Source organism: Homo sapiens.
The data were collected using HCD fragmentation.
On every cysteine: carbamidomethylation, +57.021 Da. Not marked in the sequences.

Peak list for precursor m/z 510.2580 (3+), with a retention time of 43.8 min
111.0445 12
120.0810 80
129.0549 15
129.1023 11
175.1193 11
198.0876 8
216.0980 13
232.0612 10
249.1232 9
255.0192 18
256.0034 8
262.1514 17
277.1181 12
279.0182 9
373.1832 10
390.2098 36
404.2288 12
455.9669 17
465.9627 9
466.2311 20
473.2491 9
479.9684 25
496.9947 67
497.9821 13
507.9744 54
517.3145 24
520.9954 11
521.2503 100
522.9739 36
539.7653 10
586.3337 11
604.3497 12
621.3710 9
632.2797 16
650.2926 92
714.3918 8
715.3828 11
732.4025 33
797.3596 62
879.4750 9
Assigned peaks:
175.1193,y1
262.1514,y2
390.2098,y3
521.2503,y4
650.2926,y5
797.3596,y6
404.2288,b3
517.3145,b4
604.3497,b5
732.4025,b6
879.4750,b7
373.1832,y3-NH3
632.2797,y5-H2O
120.0810,b2-H2O 2+
586.3337,b5-H2O
714.3918,b6-H2O
715.3828,b6-NH3
198.0876,int(SQ-H2O)
216.0980,int(SQ)
249.1232,int(FE-CO)
277.1181,int(FE)
ID: KQFLSQFEMQSR, secure, 99%
Monoisotopic mass: 1527.7504 Da; Taxon: Homo sapiens; Order not fixed by the main ion series: K1-F3